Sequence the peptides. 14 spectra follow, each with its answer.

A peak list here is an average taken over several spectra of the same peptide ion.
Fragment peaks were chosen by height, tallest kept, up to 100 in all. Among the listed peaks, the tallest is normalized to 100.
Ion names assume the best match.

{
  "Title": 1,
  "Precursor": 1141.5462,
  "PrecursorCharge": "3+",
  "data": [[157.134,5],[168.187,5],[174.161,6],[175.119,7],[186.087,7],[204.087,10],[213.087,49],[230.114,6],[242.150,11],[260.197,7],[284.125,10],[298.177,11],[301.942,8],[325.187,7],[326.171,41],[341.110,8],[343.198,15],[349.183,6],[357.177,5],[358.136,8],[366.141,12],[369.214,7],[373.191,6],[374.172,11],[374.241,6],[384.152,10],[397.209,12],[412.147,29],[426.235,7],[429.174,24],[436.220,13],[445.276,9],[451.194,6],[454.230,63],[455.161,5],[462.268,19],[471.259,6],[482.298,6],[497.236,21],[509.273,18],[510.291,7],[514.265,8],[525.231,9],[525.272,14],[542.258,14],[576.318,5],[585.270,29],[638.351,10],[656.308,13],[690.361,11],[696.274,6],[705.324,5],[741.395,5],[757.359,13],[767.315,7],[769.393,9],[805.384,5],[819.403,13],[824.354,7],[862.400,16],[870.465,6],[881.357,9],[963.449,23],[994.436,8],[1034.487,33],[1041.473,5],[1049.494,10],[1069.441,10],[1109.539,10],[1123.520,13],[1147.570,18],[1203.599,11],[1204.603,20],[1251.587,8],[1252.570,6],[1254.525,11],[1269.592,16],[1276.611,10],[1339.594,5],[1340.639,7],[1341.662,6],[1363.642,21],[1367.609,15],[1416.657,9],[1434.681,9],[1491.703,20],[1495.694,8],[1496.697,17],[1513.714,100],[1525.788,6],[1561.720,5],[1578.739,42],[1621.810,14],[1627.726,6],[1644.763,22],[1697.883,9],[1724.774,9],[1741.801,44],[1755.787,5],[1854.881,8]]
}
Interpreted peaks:
y1	175.12
ATG internal	230.11
IATG internal	343.20
y3	349.18
y4	462.27
y7	805.38
y8	862.40
y9	963.45
y10	1034.49
y11	1147.57
y12	1276.61
y13	1363.64
y14	1434.68
y15	1491.70
y16-NH3	1561.72
y16	1578.74
y17-NH3	1724.77
y17	1741.80
y18	1854.88
Best hit: E[-18.0106]LMRTVGDVRN[+0.9840]GAN[+0.9840]AIYSGASEIATGNNDLSSR (confidence 0.98)
Calculated monoisotopic mass: 3421.6168 Da

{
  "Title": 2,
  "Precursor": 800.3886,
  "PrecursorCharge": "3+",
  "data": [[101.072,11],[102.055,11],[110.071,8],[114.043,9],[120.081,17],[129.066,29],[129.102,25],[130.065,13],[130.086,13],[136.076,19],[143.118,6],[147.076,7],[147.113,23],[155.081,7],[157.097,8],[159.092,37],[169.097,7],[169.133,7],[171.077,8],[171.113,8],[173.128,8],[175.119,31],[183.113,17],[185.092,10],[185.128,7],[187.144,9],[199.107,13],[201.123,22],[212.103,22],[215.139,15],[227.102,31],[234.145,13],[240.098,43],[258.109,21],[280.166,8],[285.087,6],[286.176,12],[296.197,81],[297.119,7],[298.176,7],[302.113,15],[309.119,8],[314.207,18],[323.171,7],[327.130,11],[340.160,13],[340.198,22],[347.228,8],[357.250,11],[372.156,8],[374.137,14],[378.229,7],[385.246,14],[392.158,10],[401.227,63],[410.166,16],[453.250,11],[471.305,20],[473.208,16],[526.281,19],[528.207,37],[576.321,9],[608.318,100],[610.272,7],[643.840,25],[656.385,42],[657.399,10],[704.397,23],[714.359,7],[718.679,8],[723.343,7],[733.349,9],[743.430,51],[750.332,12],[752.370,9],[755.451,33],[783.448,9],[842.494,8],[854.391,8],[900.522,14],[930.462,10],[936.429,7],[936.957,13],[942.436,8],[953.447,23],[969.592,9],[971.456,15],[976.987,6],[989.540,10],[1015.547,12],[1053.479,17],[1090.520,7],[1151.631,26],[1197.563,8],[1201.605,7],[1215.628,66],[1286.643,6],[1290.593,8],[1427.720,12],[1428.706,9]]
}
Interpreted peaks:
immonium Q	101.07
a1	102.06
y1-H2O	129.10
y1-NH3	130.09
y1	147.11
immonium W	159.09
b2-H2O	240.10
b2	258.11
b3-H2O	327.13
y8(2+)	401.23
y7	704.40
y13(2+)	714.36
b12(2+)	750.33
y8-H2O	783.45
y9	900.52
y10	1015.55
y11	1201.61
y13	1427.72
y13 iso1	1428.71
Best hit: EQSTPN[+0.9840]KWPEWDVPGGQLTTK (confidence 0.90)
Calculated monoisotopic mass: 2398.1441 Da

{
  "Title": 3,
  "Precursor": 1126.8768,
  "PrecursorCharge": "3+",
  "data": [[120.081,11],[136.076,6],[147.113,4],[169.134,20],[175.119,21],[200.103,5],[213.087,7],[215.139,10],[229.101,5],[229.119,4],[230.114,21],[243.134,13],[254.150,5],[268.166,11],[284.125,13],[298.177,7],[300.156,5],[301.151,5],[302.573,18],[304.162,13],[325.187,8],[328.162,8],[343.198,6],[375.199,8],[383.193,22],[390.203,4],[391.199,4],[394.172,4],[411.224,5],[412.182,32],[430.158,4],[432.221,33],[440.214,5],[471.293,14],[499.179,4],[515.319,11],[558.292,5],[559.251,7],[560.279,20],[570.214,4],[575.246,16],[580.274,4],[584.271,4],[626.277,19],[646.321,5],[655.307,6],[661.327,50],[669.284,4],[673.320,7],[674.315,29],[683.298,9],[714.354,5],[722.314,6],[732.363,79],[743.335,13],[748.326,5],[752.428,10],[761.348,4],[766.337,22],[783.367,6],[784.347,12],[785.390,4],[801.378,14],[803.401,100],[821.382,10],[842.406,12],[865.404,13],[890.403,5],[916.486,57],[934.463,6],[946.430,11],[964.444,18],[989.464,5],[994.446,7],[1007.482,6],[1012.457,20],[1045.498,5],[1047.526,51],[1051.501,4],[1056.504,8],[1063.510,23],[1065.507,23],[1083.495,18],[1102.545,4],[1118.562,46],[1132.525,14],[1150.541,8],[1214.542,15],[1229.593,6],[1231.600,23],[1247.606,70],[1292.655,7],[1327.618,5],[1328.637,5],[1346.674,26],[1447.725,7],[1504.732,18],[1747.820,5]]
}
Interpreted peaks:
immonium F	120.08
immonium Y	136.08
y1	175.12
AQ internal	200.10
PD internal	213.09
a2	215.14
VE internal	229.12
TQ internal	230.11
b2	243.13
PVA internal	268.17
PDA internal	284.13
VEA internal	300.16
ATQ internal	301.15
y2	304.16
y3	375.20
PVAD internal	383.19
b3	390.20
QYV internal	391.20
PDAQ internal	412.18
y4	432.22
PVADG internal	440.21
y5	560.28
PDAQY internal	575.25
b5-H2O	584.27
b6-H2O	655.31
y6	661.33
b6	673.32
PDAQYV internal	674.32
y7-H2O	714.35
y7	732.36
b7-H2O	783.37
b7-NH3	784.35
y8-H2O	785.39
b7	801.38
y8	803.40
y9	916.49
b8-H2O	946.43
b8	964.44
b9-H2O	1045.50
y10	1047.53
y22-H2O(2+)	1056.50
b9	1063.51
y22(2+)	1065.51
y11	1118.56
b10-H2O	1132.53
b10	1150.54
y12-H2O	1229.59
b11-H2O	1231.60
y12	1247.61
b12	1346.67
y14	1447.73
y15	1504.73
y18	1747.82
Best hit: EIFPDAQYVSVPVADGGEGTVEAMIAATQGAER (confidence 0.99)
Calculated monoisotopic mass: 3377.6086 Da

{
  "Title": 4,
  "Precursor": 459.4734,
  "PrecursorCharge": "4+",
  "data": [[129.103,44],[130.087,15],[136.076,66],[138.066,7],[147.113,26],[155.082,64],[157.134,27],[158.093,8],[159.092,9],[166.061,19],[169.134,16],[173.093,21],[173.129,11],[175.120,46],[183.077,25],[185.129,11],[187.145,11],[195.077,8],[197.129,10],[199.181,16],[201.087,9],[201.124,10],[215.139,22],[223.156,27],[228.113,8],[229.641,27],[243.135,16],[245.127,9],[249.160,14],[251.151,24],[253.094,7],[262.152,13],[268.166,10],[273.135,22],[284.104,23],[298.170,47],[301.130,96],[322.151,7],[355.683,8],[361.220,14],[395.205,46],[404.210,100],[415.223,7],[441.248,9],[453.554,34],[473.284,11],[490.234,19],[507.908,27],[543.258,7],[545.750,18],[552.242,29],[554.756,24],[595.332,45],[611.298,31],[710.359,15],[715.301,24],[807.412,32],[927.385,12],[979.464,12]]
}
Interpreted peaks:
immonium Y	136.08
AI-CO internal	157.13
y1-NH3	158.09
PV-CO internal	169.13
a2	173.09
y1	175.12
b2-H2O	183.08
AI internal	185.13
PV internal	197.13
b2	201.09
IE-CO internal	215.14
HI-CO internal	223.16
y4(2+)	229.64
IE internal	243.14
y2-NH3	245.13
HI internal	251.15
DH internal	253.09
y2	262.15
YH-CO internal	273.14
y5(2+)	298.17
YH internal	301.13
y6(2+)	355.68
y3	361.22
y7-H2O(2+)	395.21
y7(2+)	404.21
y4-NH3	441.25
y12(3+)	453.55
y9(2+)	490.23
y13(3+)	507.91
YHIE internal	543.26
y10-H2O(2+)	545.75
y10(2+)	554.76
y5	595.33
y11(2+)	611.30
y6	710.36
y7	807.41
y9	979.46
Best hit: EAIYHIEGDPDHPVSR (confidence 0.99)
Calculated monoisotopic mass: 1833.8646 Da

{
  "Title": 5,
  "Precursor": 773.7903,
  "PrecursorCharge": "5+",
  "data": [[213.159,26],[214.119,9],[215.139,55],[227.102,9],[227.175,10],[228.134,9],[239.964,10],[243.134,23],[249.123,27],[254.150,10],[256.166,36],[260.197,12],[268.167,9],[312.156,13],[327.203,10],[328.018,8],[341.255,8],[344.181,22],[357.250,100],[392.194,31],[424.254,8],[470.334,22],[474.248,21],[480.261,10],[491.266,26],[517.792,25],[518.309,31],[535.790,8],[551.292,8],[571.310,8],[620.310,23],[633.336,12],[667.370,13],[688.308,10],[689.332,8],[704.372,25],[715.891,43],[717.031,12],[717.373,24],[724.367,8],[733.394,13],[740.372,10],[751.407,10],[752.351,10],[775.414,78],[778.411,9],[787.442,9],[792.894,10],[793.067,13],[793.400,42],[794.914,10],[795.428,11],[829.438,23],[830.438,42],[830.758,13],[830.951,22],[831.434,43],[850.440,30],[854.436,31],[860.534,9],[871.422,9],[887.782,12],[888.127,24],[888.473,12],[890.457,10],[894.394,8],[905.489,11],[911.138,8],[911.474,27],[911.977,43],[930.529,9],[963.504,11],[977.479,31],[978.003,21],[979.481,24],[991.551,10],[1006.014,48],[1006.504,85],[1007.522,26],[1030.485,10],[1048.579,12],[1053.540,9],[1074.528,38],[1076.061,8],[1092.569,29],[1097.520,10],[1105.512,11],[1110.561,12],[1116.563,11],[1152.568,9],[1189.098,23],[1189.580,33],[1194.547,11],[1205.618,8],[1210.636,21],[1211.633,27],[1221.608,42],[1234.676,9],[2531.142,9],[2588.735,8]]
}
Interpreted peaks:
a2	249.12
y8(2+)	517.79
y11(2+)	667.37
b7-H2O	688.31
y12(2+)	715.89
y20(3+)	740.37
y13(2+)	751.41
y22(3+)	793.07
y14(2+)	794.91
y14(2+) iso1	795.43
y15(2+)	830.44
y23(3+)	830.76
y15(2+) iso1	830.95
y24(3+)	854.44
y26(3+)	911.14
y16(2+)	911.98
y17(2+)	977.48
y18(2+)	1006.01
y18(2+) iso1	1006.50
y19(2+)	1074.53
y22(2+)	1189.10
y22(2+) iso1	1189.58
Best hit: EFAEATGIDSLAVAIGTAHGMYASAPALDFSRLENIR (confidence 0.90)
Calculated monoisotopic mass: 3863.9152 Da

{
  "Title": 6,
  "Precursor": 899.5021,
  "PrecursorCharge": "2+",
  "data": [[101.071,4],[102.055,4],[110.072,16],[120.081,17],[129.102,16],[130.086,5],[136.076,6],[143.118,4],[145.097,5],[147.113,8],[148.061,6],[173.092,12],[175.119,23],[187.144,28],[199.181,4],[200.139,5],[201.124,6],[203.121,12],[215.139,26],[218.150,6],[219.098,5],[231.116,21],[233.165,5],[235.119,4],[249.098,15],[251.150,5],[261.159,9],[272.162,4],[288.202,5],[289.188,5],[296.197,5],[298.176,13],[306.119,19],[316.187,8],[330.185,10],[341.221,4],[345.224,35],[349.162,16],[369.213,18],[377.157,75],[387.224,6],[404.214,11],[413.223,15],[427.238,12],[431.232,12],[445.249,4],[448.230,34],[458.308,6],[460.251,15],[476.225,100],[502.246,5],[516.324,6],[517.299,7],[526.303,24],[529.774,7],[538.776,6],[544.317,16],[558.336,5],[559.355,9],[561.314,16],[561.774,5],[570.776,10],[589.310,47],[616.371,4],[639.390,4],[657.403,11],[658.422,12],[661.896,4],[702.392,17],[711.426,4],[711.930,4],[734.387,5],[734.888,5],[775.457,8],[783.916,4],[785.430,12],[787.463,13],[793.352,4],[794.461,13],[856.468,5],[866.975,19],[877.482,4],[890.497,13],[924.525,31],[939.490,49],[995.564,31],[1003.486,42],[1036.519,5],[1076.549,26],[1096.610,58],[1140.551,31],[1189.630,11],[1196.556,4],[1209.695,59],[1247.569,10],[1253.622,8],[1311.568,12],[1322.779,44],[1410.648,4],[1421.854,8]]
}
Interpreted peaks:
immonium E	102.06
immonium H	110.07
TA-CO internal	145.10
TA internal	173.09
y1	175.12
LT-CO internal	187.14
VT internal	201.12
LT internal	215.14
b2	249.10
TGL internal	272.16
y2	288.20
b3	306.12
GAVI internal	341.22
a4	349.16
b4	377.16
a5	448.23
y4	458.31
b5	476.23
y5	559.36
a6	561.31
b6	589.31
y6	658.42
y12(2+)	661.90
b7	702.39
y13(2+)	711.43
y13(2+) iso1	711.93
y15(2+)	775.46
b8-H2O	785.43
y7	787.46
b9-H2O	856.47
p-H2O(2+)	890.50
y8	924.53
y9	995.56
y10	1096.61
y11	1209.70
y12	1322.78
y13	1421.85
Best hit: E[-18.0106]HGAVILTAHEVTGLIR (confidence 0.99)
Calculated monoisotopic mass: 1796.9897 Da

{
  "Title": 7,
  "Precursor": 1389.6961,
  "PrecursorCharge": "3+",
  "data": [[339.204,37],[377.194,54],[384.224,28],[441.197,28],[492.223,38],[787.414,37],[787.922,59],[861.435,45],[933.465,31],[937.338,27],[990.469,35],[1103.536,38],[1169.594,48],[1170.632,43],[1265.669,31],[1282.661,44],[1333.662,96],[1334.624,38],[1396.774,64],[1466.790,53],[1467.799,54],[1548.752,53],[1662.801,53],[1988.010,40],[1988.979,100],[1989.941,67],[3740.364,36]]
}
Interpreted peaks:
PLQ internal	339.20
y3	377.19
PDLD internal	441.20
y4	492.22
y7	861.44
y8	990.47
y9	1103.54
b11	1169.59
b12-NH3	1265.67
b12	1282.66
y11	1333.66
b14	1466.79
b14 iso1	1467.80
y14	1662.80
y17	1988.01
Best hit: EFITSGVVAHQIIAPLQC[+57.0215]SQPDLDTLTELEQQIDAMR (confidence 0.90)
Calculated monoisotopic mass: 4166.0664 Da

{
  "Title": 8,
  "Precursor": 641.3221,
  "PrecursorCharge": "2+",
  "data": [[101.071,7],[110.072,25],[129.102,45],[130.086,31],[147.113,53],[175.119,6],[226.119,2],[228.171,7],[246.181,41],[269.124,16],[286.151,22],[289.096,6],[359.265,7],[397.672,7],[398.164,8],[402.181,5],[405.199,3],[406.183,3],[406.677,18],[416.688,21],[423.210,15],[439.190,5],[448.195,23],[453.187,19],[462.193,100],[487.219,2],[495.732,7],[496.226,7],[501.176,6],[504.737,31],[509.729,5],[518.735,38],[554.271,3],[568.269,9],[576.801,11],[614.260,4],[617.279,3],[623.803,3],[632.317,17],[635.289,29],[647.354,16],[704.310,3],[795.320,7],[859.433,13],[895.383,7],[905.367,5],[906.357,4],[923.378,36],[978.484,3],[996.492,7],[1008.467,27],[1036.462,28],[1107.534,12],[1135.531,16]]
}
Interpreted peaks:
immonium Q	101.07
immonium H	110.07
y1-H2O	129.10
y1-NH3	130.09
y1	147.11
y2-H2O	228.17
y2	246.18
b2-NH3	269.12
b2	286.15
C[+57.0215]Q internal	289.10
y3	359.27
b6(2+)	398.16
C[+57.0215]QI internal	402.18
b3-H2O	405.20
b3-NH3	406.18
b3	423.21
b7-H2O(2+)	453.19
b7(2+)	462.19
PDC[+57.0215]Q internal	501.18
b8-H2O(2+)	509.73
b8(2+)	518.74
b9(2+)	568.27
y9(2+)	576.80
PDC[+57.0215]QI internal	614.26
b5-H2O	617.28
p-H2O(2+)	632.32
b5	635.29
y5	647.35
b6	795.32
y7	859.43
a7	895.38
b7-H2O	905.37
b7-NH3	906.36
b7	923.38
y8-H2O	978.48
y8	996.49
a8	1008.47
b8	1036.46
a9	1107.53
b9	1135.53
Best hit: ERHPDC[+57.0215]QIVK (confidence 0.99)
Calculated monoisotopic mass: 1280.6296 Da

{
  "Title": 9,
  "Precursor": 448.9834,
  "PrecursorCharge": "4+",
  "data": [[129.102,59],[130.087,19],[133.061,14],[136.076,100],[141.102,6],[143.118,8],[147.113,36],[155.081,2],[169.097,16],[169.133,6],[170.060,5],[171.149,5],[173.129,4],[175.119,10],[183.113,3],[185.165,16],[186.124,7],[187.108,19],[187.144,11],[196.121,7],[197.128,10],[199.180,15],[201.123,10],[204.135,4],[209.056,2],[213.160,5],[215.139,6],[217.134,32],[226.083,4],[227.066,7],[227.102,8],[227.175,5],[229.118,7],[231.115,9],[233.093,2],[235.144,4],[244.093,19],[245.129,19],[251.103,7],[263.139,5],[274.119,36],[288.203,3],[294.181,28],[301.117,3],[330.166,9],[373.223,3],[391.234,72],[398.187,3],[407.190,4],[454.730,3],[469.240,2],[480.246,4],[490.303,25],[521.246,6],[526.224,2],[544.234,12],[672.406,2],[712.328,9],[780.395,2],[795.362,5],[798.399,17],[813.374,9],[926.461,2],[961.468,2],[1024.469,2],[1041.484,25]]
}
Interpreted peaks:
y1-H2O	129.10
y1-NH3	130.09
immonium Y	136.08
PA-CO internal	141.10
y1	147.11
PA internal	169.10
VP-CO internal	169.13
GK internal	186.12
TL-CO internal	187.14
y3(2+)	196.12
VP internal	197.13
LD-CO internal	201.12
TL internal	215.14
PF-CO internal	217.13
b2-H2O	226.08
b2-NH3	227.07
LD internal	229.12
YV-CO internal	235.14
b2	244.09
PF internal	245.13
YV internal	263.14
y2	294.18
b3	301.12
TLD internal	330.17
y3-H2O	373.22
y3	391.23
b8-H2O(2+)	398.19
b8(2+)	407.19
b9-H2O(2+)	454.73
y4	490.30
b10(2+)	521.25
b5-H2O	526.22
b5	544.23
b7	712.33
b8-H2O	795.36
b8	813.37
b9	926.46
b10-NH3	1024.47
b10	1041.48
Best hit: DQGKDPATLDYVVPFK (confidence 0.99)
Calculated monoisotopic mass: 1791.9043 Da

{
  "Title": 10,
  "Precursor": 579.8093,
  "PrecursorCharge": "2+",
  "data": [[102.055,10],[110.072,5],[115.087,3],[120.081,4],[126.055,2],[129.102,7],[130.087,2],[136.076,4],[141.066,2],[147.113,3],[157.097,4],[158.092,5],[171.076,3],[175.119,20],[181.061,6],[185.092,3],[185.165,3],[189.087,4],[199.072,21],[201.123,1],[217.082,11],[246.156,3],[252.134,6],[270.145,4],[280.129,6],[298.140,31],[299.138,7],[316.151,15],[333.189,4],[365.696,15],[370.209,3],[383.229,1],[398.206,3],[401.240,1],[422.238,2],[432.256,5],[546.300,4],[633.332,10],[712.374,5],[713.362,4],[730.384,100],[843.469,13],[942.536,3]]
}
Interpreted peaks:
a1	102.06
PS-CO internal	157.10
y1-NH3	158.09
y1	175.12
PS internal	185.09
a2	189.09
b2-H2O	199.07
b2	217.08
y2	246.16
b3-H2O	298.14
PSN internal	299.14
b3	316.15
y3	333.19
y7(2+)	365.70
PSNV internal	398.21
y8(2+)	422.24
y4	432.26
y5	546.30
y6	633.33
y7-H2O	712.37
y7-NH3	713.36
y7	730.38
y8	843.47
y9	942.54
Best hit: ESVLPSNVSAR (confidence 0.99)
Calculated monoisotopic mass: 1157.6041 Da

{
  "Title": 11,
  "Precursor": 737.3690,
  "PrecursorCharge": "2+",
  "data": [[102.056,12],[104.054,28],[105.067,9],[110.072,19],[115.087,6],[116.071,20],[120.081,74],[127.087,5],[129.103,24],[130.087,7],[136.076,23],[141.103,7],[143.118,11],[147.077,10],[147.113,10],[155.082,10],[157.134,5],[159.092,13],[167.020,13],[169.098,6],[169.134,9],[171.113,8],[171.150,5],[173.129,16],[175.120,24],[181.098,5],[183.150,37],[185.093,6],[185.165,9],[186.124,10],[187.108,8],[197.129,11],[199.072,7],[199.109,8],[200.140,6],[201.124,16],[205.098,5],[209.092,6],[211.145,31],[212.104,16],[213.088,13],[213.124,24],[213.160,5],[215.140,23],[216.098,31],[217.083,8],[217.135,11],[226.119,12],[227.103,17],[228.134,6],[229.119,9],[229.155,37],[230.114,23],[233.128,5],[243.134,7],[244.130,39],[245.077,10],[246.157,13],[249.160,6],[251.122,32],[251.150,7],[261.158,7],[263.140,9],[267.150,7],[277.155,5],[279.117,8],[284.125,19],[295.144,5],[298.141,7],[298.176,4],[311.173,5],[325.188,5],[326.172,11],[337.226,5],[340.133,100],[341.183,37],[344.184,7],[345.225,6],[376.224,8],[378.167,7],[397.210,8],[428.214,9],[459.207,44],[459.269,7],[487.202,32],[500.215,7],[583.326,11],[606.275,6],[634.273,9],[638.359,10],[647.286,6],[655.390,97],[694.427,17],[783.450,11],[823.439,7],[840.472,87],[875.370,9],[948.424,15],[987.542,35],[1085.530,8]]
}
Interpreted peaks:
immonium M	104.05
immonium F	120.08
y1	175.12
a2	181.10
b2	209.09
y2	246.16
PVN internal	311.17
QPV internal	325.19
b3	340.13
y3	345.23
a4	459.21
y4	459.27
b4	487.20
a5	606.28
b5	634.27
y6-NH3	638.36
y6	655.39
y7	783.45
y8-NH3	823.44
y8	840.47
y9	987.54
Best hit: E[-18.0106]PMFFGQPVNVAR (confidence 0.99)
Calculated monoisotopic mass: 1472.7235 Da

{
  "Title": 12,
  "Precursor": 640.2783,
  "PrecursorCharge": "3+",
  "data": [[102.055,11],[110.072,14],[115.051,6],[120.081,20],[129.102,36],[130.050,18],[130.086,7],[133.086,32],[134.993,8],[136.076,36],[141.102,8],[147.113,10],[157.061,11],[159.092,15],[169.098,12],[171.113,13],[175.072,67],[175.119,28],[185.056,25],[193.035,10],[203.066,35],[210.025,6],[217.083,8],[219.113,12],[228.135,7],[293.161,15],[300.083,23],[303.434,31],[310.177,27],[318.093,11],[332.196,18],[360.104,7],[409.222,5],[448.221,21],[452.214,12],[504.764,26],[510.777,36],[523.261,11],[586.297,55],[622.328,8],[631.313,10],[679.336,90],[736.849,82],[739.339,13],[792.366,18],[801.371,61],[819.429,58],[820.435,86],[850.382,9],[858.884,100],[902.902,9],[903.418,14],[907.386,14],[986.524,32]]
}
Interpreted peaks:
immonium E	102.06
immonium Y	136.08
immonium W	159.09
a2	175.07
y1	175.12
b2-H2O	185.06
b2	203.07
SE internal	217.08
b3-H2O	300.08
b3	318.09
DED internal	360.10
y3	409.22
y7(2+)	448.22
y8(2+)	504.76
y4	523.26
y9(2+)	586.30
y10(2+)	679.34
y11(2+)	736.85
y6	739.34
y12-H2O(2+)	792.37
y12(2+)	801.37
y13(2+)	858.88
Best hit: DSDEDWYLRSENAYR (confidence 0.99)
Calculated monoisotopic mass: 1917.8129 Da

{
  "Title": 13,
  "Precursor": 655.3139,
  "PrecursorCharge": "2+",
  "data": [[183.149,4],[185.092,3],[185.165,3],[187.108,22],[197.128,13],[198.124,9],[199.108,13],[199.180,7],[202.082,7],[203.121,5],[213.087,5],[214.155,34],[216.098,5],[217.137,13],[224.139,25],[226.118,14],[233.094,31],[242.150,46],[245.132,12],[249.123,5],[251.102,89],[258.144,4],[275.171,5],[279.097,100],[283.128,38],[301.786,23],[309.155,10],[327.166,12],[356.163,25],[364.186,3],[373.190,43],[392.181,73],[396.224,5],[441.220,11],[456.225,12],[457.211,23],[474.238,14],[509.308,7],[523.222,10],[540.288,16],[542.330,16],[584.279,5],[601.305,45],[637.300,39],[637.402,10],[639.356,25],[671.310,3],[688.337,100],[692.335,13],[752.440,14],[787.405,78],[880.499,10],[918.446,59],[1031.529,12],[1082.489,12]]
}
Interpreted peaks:
SP internal	185.09
VS internal	187.11
PQ-CO internal	198.12
NS internal	202.08
LM-CO internal	217.14
PQ internal	226.12
LM internal	245.13
a2	251.10
b2	279.10
a3	364.19
b3	392.18
b4	523.22
y5-NH3	584.28
y5	601.31
y6-NH3	671.31
y6	688.34
y7	787.41
y8	918.45
y9	1031.53
Best hit: DYLMVSPQNSR (confidence 0.99)
Calculated monoisotopic mass: 1308.6132 Da

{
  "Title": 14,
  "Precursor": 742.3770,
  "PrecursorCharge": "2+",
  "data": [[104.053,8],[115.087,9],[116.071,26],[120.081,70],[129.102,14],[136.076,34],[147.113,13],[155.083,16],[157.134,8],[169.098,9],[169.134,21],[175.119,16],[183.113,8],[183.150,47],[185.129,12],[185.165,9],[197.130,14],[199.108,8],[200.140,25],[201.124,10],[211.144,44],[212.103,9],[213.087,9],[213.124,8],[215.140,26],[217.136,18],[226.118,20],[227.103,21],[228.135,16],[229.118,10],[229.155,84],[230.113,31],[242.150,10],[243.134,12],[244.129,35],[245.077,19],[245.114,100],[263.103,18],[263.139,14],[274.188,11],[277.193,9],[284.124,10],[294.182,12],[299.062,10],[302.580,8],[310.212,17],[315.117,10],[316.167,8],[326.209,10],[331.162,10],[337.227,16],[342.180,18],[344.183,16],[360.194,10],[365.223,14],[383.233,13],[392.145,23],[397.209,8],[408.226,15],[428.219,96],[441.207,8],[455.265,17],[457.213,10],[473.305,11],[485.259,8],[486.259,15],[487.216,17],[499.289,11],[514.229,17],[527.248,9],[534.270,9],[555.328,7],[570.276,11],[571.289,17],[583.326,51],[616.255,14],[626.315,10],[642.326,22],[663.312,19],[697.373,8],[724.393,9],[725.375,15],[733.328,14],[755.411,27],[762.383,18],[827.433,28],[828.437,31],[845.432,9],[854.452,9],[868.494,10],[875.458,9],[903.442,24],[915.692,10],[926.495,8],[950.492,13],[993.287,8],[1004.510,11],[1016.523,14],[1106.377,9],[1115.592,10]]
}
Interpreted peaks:
immonium F	120.08
y1-H2O	129.10
immonium Y	136.08
y1	147.11
a2	197.13
y2	294.18
y3	408.23
b4	487.22
y4	571.29
y5	642.33
y6	755.41
y7	868.49
Best hit: E[-18.0106]IFDEILAYNFK (confidence 0.99)
Calculated monoisotopic mass: 1482.7395 Da

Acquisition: The material is from Escherichia coli. Fragmentation method: HCD.